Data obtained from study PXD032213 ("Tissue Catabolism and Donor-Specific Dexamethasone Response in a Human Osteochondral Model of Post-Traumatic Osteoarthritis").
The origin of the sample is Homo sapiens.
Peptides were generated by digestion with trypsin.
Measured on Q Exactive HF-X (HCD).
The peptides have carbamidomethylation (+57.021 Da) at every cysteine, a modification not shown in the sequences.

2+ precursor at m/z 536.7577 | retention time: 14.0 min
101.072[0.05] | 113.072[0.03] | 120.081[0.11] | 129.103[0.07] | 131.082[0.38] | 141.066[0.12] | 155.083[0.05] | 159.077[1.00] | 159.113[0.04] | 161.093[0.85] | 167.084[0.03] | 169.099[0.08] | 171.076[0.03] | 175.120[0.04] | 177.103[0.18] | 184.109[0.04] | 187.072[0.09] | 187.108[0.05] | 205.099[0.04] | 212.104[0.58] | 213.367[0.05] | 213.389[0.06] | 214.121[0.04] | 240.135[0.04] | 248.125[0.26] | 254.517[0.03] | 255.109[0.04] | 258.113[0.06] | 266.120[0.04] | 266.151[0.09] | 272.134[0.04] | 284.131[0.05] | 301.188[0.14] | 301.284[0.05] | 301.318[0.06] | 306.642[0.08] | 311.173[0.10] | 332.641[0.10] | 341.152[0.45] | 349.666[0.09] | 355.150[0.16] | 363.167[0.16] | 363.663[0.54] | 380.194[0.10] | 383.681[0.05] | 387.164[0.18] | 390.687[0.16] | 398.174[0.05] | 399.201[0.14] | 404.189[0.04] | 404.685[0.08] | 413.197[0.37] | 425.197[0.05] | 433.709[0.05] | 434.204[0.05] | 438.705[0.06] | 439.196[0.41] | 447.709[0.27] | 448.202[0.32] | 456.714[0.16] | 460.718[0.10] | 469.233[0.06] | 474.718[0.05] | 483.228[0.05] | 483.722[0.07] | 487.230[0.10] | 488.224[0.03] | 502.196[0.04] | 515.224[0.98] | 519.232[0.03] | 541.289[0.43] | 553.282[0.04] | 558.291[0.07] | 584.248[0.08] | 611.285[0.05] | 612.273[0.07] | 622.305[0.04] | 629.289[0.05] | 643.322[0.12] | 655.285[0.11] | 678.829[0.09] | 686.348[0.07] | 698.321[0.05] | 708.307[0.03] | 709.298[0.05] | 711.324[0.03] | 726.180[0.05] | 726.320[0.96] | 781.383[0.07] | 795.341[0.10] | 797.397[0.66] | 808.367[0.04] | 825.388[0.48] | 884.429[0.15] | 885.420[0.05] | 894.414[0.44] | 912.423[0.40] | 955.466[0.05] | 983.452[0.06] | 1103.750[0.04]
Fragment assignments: [(101.072, "imm(Q)"), (131.082, "int SA-CO"), (141.066, "int SA-H2O"), (159.077, "int SA"), (159.113, "int VS-CO"), (161.093, "y2"), (169.099, "int VS-H2O"), (184.109, "int PN-CO"), (187.108, "int VS"), (212.104, "int PN"), (214.121, "int NV"), (248.125, "y3"), (255.109, "b2-NH3"), (272.134, "b2"), (306.642, "b5++"), (311.173, "int PNV"), (355.150, "b6-NH3++"), (363.663, "b6++"), (387.164, "b3"), (404.189, "b7-H2O++"), (404.685, "b7-NH3++"), (413.197, "b7++"), (447.709, "b8-H2O++"), (448.202, "b8-NH3++"), (456.714, "b8++"), (483.228, "b9-H2O++"), (483.722, "b9-NH3++"), (487.230, "a4"), (515.224, "b4"), (558.291, "y6"), (612.273, "b5"), (686.348, "y7"), (698.321, "a6"), (708.307, "b6-H2O"), (709.298, "b6-NH3"), (726.320, "b6"), (797.397, "a7"), (808.367, "b7-NH3"), (825.388, "b7"), (884.429, "a8"), (894.414, "b8-H2O"), (912.423, "b8"), (955.466, "a9"), (983.452, "b9")]
Candidates, best first:
1. DRDQPNVSAA: 99%
Mods: none
Chemical formula: C42H69N15O18
Monoisotopic mass: 1071.4945 Da
Intensity explained: 68%
Bonds covered: 8 of 9
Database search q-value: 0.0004
Protein: Cartilage intermediate layer protein 1 (CILP, O75339)
Position in protein: 995-1004
Specificity: one end was not made by the enzyme